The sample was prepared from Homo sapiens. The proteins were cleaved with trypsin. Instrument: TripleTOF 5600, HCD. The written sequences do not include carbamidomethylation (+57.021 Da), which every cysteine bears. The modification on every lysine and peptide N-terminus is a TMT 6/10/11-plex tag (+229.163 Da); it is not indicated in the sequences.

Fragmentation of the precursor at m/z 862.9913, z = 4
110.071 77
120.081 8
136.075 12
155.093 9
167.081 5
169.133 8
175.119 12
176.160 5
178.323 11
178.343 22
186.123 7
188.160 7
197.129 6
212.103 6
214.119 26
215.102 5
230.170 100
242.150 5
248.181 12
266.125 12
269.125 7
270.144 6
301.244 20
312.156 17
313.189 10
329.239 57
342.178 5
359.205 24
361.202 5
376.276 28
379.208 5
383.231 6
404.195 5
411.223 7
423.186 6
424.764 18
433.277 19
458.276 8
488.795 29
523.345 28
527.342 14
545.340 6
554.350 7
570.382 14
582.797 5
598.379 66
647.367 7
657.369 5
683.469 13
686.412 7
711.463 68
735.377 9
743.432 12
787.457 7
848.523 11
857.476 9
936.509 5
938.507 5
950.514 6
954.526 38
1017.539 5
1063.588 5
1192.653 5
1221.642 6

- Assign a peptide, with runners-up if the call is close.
  VPTAIHQLYLDSNKIETIPNGYFK
How sure: almost certain

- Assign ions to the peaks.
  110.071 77 immonium H
120.081 8 immonium F
136.075 12 immonium Y
155.093 9 unassigned
167.081 5 unassigned
169.133 8 unassigned
175.119 12 unassigned
176.160 5 unassigned
178.323 11 unassigned
178.343 22 unassigned
186.123 7 unassigned
188.160 7 unassigned
197.129 6 unassigned
212.103 6 int. PN
214.119 26 unassigned
215.102 5 unassigned
230.170 100 cleaved tag
242.150 5 int. QL
248.181 12 unassigned
266.125 12 int. HQ
269.125 7 int. PNG
270.144 6 int. PTA
301.244 20 a1
312.156 17 unassigned
313.189 10 unassigned
329.239 57 b1
342.178 5 unassigned
359.205 24 unassigned
361.202 5 unassigned
376.276 28 y1
379.208 5 int. IHQ
383.231 6 int. PTAI
404.195 5 unassigned
411.223 7 unassigned
423.186 6 unassigned
424.764 18 b6^2
433.277 19 unassigned
458.276 8 unassigned
488.795 29 b7^2
523.345 28 y2
527.342 14 b3
545.340 6 b8^2
554.350 7 unassigned
570.382 14 a4
582.797 5 unassigned
598.379 66 b4
647.367 7 unassigned
657.369 5 unassigned
683.469 13 a5
686.412 7 y3
711.463 68 b5
735.377 9 unassigned
743.432 12 y4
787.457 7 unassigned
848.523 11 b6
857.476 9 y5
936.509 5 unassigned
938.507 5 unassigned
950.514 6 unassigned
954.526 38 y6
1017.539 5 unassigned
1063.588 5 unassigned
1192.653 5 unassigned
1221.642 6 unassigned

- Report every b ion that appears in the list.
  b1, b3, b4, b5, b6, b7 and b8.

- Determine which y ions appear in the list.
  y1, y2, y3, y4, y5 and y6.